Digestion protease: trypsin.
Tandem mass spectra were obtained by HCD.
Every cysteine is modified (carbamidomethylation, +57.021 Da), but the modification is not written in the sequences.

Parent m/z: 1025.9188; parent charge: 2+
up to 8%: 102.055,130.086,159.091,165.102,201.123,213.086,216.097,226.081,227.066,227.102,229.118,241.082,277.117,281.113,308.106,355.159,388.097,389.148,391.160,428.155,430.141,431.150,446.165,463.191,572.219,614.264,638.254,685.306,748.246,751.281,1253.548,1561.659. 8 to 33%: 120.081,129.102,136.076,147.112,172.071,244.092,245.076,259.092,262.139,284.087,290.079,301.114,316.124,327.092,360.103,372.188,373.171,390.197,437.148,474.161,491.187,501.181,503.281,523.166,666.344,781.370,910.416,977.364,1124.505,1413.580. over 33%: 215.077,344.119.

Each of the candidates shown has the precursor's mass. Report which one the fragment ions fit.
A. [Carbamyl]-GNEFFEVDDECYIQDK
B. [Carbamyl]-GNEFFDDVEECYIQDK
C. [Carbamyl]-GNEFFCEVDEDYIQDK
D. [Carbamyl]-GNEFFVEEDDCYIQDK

Option C.

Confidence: confident, 99%
Peak identities: [(344.119, "b3"), (215.077, "b2"), (491.187, "b4"), (120.081, "imm F"), (373.171, "y3-NH3"), (244.092, "int NE"), (390.197, "y3"), (262.139, "y2"), (372.188, "y3-H2O"), (503.281, "y4"), (327.092, "b3-NH3"), (666.344, "y5"), (129.102, "y1-H2O"), (1124.505, "y9"), (781.370, "y6"), (910.416, "y7"), (290.079, "int CE"), (523.166, "int DEDY"), (316.124, "a3"), (245.076, "int DE"), (1413.580, "y11"), (147.112, "y1"), (360.103, "int DED"), (474.161, "b4-NH3"), (136.076, "imm Y"), (437.148, "int FCE"), (226.081, "int NE-H2O"), (638.254, "b5"), (308.106, "int FC"), (102.055, "imm E"), (201.123, "int EV-CO"), (229.118, "int EV"), (1253.548, "y10"), (277.117, "int EF"), (389.148, "int CEV"), (227.066, "int DE-H2O"), (391.160, "int NEF"), (130.086, "y1-NH3"), (216.097, "int NE-CO"), (463.191, "a4")]